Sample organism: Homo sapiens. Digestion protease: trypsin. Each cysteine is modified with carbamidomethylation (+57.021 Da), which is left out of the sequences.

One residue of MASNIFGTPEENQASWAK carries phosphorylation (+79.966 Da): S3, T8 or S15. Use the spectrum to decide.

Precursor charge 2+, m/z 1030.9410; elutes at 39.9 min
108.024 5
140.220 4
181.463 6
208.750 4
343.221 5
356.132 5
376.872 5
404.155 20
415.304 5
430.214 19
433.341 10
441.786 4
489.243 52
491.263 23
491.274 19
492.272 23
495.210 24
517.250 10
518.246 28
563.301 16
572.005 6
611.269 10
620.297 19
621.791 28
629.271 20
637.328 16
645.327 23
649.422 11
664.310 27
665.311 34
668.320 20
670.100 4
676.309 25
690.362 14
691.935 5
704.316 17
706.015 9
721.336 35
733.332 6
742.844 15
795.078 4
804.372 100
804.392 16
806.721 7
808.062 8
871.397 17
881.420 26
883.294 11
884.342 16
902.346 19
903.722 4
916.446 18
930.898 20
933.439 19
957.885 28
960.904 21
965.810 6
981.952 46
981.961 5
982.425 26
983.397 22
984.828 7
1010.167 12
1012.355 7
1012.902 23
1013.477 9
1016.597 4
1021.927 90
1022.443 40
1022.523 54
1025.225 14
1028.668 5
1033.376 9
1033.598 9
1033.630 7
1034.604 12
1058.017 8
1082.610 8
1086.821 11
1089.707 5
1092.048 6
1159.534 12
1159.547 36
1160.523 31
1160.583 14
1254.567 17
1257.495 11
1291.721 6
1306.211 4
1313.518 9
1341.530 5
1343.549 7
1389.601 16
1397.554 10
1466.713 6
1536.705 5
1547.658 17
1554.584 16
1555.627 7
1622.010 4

T8, not S3, is consistent with b4 at 404.155, b6 at 664.310 and b7 at 721.336. Ion(s) y4 at 491.263, b8 at 902.346 and y8 at 933.439: match for T8, no match for S15. The site is T8: MASNIFGT(+79.97)PEENQASWAK.

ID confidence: 0.99
What each peak is: y4 = 491.263, y6 = 690.362, y7 = 804.392, y8 = 933.439, y10 = 1159.534, y12 = 1397.554, b4 = 404.155, b5 = 517.250, b6 = 664.310, b7 = 721.336, b8 = 902.346, b11 = 1257.495, y11-H3PO4++ = 621.791, y17-H3PO4++ = 916.446, b7-NH3 = 704.316, b8-H3PO4 = 804.372, b8-H2O = 884.342, parent-H3PO4++ = 981.952, parent-H2O++ = 1021.927, parent-NH3++ = 1022.443